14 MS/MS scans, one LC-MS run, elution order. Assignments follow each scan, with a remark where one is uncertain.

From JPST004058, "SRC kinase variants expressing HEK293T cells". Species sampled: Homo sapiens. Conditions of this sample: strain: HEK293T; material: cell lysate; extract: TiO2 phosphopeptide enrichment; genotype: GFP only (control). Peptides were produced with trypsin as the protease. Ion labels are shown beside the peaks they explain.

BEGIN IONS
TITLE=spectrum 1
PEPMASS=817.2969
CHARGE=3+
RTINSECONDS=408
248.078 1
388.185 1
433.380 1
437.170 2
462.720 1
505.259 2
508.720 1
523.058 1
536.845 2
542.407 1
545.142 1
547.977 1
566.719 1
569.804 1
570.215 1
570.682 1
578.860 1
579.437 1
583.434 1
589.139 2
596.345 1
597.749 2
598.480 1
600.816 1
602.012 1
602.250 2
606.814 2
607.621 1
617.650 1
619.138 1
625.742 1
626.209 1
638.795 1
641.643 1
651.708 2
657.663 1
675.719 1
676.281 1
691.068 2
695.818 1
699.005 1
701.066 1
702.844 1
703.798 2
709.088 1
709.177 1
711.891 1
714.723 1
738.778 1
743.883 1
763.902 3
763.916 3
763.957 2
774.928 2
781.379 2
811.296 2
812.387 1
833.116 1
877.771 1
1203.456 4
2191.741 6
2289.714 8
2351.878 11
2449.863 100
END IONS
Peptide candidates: none found

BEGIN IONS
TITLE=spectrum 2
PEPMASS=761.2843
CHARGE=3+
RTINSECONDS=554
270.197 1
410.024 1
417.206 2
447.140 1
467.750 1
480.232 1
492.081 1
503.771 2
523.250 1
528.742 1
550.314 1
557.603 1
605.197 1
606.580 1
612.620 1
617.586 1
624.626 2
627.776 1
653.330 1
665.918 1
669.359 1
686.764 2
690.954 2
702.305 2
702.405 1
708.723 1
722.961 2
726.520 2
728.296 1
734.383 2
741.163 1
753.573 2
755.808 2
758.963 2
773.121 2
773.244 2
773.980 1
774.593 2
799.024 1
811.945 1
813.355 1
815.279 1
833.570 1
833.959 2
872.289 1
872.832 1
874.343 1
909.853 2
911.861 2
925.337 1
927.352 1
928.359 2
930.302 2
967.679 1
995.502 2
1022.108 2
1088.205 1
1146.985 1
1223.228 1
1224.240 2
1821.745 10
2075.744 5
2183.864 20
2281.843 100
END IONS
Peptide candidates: not identified

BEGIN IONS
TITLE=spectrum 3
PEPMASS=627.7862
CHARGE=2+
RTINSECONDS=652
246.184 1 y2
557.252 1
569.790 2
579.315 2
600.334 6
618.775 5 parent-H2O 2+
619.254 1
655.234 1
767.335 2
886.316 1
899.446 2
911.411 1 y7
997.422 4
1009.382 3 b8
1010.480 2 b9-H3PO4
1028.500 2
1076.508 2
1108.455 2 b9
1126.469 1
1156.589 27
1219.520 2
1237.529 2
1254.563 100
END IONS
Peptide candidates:
  QQSELQS[Phospho]QVK (confidence 0.20)
  QQS[Phospho]ELQSQVK (confidence 0.10)
Localization is not certain.

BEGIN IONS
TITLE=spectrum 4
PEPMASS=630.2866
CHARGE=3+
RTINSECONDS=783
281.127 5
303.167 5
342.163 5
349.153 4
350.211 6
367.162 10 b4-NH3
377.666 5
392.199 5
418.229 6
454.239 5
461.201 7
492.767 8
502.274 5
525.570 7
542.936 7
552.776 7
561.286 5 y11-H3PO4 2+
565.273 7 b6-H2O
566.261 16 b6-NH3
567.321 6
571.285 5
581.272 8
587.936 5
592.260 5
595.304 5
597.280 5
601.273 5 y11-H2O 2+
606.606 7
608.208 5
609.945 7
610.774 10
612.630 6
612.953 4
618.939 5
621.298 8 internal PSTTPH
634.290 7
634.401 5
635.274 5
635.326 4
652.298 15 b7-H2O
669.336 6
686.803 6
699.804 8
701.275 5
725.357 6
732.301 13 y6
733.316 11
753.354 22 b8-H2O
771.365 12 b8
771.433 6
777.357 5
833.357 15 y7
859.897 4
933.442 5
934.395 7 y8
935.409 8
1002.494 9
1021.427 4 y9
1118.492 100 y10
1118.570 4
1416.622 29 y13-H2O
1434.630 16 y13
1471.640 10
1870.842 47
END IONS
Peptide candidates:
  QPASAQSTPSTTPHSS[Phospho]PK (confidence 0.45)
  QPASAQSTPSTT[Phospho]PHSSPK (confidence 0.30)
  QPASAQSTPSTTPHS[Phospho]SPK (confidence 0.15)
Localization is not certain.
From protein: Putative monooxygenase p33MONOX (KIAA1191, Q96A73)

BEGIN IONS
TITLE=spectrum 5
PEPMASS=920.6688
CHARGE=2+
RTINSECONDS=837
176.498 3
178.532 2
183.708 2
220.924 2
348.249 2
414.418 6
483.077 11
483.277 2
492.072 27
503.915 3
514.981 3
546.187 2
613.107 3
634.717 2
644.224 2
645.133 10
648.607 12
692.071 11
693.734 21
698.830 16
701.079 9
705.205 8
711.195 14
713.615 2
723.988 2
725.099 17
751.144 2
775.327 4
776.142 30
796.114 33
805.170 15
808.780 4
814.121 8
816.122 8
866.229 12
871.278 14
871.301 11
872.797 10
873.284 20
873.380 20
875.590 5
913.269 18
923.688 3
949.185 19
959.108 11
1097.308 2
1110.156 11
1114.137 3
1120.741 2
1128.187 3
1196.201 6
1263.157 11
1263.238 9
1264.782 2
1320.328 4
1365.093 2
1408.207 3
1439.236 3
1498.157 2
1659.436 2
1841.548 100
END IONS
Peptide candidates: unidentified

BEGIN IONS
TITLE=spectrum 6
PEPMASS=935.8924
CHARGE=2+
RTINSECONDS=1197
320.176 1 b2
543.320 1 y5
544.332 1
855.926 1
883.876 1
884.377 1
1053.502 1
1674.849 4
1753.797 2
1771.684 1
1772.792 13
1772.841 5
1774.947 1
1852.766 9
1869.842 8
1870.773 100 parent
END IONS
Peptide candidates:
  RYSSSGT[Phospho]PSSAS[Phospho]PALSR (confidence 0.10)
  RYS[Phospho]SSGTPSSAS[Phospho]PALSR (confidence 0.05)
  RYSS[Phospho]SGTPSSAS[Phospho]PALSR (confidence 0.05)
  RYSSS[Phospho]GTPSSAS[Phospho]PALSR (confidence 0.05)
Localization is not certain.

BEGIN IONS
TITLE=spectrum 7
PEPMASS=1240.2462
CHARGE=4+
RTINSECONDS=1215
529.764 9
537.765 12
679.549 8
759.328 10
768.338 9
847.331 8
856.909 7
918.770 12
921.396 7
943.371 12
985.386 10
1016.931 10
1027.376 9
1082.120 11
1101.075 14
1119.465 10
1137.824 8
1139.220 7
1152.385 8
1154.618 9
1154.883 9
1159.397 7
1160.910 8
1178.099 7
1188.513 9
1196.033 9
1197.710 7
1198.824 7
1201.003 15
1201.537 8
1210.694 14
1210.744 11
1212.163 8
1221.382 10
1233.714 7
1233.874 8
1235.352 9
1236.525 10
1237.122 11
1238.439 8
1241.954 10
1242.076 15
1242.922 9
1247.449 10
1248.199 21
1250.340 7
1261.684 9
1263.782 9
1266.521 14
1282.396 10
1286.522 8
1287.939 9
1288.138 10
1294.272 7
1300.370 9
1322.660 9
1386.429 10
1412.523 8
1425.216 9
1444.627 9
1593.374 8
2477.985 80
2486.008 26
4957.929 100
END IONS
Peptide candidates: no reliable match

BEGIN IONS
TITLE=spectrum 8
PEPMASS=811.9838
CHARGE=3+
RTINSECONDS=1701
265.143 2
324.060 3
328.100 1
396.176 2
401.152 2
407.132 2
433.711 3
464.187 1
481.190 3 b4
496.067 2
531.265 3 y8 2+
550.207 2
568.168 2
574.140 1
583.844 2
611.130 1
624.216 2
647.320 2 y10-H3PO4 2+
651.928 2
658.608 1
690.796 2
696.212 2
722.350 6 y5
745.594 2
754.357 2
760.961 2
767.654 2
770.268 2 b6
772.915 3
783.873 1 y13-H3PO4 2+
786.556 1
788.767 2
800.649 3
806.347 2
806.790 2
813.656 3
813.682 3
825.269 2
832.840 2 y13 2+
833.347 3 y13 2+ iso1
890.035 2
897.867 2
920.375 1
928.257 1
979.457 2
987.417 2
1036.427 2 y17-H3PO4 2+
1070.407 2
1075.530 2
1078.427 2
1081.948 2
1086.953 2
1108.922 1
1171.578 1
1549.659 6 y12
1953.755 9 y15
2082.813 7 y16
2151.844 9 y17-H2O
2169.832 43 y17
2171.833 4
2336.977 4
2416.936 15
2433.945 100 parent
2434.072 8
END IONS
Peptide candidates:
  TYSEC[Carbamidomethyl]EDGTYS[Phospho]PEISWHHR (confidence 0.75)
  TYSEC[Carbamidomethyl]EDGTY[Phospho]SPEISWHHR (confidence 0.15)
Localization is not certain.
From protein: Phosphatidylserine synthase 1 (PTDSS1, P48651)

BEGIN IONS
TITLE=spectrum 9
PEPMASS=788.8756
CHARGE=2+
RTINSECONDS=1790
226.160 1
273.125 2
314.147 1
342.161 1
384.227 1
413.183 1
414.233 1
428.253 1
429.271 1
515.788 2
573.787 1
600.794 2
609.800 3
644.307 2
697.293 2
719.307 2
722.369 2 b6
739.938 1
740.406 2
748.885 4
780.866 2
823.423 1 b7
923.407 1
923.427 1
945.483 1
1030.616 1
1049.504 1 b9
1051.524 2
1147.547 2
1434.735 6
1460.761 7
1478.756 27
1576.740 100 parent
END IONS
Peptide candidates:
  LPNPHYTPEIS[Phospho]TK (confidence 0.30)
  LPNPHYTPEIST[Phospho]K (confidence 0.15)
Localization is not certain.

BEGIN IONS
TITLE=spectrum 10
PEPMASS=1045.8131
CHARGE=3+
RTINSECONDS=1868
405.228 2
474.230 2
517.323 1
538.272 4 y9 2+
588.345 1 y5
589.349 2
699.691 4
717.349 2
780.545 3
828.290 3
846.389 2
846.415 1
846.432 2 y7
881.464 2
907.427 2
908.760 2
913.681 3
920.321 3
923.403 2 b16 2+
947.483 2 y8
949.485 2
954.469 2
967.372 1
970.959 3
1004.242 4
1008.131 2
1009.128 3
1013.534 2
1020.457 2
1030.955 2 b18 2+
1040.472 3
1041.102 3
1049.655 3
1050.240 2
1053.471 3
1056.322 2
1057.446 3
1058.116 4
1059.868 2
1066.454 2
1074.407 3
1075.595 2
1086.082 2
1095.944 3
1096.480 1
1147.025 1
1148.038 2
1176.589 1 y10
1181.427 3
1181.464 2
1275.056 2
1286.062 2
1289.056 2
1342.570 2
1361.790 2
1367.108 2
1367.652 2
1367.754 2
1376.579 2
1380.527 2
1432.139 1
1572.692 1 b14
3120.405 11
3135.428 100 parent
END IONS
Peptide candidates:
  EIEESKEPGVEDTEWSNTQTEEAIQTR (confidence 0.90)
Elemental formula: C130H203N35O55; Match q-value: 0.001; From protein: Serine/threonine-protein kinase VRK1 (VRK1, Q99986); Order not fixed by the main ion series: E1-E14, W15-S16, A23-R27

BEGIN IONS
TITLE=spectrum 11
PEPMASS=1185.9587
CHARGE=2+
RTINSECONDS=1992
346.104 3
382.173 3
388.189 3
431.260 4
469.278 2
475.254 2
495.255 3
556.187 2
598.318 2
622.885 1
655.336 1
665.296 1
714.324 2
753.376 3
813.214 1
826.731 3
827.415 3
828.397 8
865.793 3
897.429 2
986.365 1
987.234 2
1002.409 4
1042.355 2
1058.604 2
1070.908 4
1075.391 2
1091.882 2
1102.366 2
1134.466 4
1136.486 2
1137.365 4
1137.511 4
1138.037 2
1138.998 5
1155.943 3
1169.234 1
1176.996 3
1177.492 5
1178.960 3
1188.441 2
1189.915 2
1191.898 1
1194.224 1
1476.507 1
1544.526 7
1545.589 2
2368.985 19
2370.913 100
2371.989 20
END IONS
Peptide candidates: no peptide assigned

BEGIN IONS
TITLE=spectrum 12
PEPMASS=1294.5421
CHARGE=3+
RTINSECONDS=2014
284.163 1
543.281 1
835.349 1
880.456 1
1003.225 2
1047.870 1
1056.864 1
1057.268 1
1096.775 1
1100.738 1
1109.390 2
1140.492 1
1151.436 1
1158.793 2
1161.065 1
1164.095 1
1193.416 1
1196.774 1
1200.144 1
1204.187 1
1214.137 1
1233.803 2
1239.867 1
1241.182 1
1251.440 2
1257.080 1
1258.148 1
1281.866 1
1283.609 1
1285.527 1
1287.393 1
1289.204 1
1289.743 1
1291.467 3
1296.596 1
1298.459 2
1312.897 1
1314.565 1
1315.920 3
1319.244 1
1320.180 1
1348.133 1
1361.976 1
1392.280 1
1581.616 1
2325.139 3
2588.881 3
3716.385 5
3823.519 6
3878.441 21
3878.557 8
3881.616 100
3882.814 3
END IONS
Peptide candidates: none found

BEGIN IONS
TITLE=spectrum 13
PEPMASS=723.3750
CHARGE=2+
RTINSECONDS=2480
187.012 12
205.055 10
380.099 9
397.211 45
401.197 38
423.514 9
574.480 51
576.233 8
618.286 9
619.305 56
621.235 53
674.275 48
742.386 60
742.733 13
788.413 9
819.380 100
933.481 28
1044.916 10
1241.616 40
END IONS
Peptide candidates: unknown

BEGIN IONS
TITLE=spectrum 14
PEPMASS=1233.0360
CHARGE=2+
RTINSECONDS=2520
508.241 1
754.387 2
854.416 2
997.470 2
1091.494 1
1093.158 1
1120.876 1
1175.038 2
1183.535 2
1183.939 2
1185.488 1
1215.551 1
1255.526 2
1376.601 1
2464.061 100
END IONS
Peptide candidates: not identified